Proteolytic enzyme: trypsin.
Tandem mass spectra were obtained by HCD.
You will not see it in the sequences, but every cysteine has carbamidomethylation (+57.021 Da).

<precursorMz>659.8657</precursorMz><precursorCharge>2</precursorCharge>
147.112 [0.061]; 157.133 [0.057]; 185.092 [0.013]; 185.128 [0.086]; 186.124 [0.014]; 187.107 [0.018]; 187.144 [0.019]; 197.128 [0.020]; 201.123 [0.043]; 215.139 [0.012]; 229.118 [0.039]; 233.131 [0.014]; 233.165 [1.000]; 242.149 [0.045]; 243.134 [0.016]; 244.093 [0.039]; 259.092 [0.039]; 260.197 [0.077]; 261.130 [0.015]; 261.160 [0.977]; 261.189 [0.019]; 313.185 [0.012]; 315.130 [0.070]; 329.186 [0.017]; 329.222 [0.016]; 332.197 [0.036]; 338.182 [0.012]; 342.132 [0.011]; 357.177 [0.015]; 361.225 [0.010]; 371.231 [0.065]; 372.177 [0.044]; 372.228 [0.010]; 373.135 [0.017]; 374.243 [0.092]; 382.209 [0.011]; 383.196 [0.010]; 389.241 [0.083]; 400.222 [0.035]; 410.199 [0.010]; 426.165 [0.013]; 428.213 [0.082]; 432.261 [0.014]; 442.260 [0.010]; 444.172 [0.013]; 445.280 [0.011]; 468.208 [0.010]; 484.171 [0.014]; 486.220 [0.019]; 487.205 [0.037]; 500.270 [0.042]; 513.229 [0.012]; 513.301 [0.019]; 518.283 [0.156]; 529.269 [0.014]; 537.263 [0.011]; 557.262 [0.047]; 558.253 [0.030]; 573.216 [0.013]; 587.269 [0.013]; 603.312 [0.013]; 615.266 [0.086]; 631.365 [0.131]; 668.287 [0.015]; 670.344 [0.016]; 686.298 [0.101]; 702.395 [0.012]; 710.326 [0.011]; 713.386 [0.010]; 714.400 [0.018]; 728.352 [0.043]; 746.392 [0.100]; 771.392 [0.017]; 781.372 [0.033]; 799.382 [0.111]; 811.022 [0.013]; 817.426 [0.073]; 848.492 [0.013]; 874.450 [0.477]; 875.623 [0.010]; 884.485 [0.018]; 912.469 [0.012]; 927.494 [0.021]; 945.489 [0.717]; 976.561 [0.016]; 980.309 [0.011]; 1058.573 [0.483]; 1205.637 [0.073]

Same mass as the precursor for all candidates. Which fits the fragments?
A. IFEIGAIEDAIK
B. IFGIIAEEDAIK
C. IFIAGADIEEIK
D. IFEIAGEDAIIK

Answer: C, IFIAGADIEEIK. For the b and y ions, the match counts are 5 for A, 5 for B, 14 for C and 5 for D.

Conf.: 99%
Ion assignments: 147.112 = y1+, 157.133 = int IA-CO, 185.128 = int IA, 201.123 = int DI-CO, 215.139 = int IE-CO, 229.118 = int DI, 233.165 = a2+, 242.149 = int IAG, 243.134 = int IE, 244.093 = int GAD, 259.092 = int EE, 260.197 = y2+, 261.160 = b2+, 313.185 = int IAGA, 315.130 = int AGAD, 332.197 = int FIA, 357.177 = int GADI, 371.231 = y3-H2O+, 372.177 = int IEE, 374.243 = b3+, 389.241 = y3+, 445.280 = b4+, 487.205 = int DIEE, 500.270 = y4-H2O+, 518.283 = y4+, 631.365 = y5+, 746.392 = y6+, 817.426 = y7+, 874.450 = y8+, 945.489 = y9+, 1058.573 = y10+, 1205.637 = y11+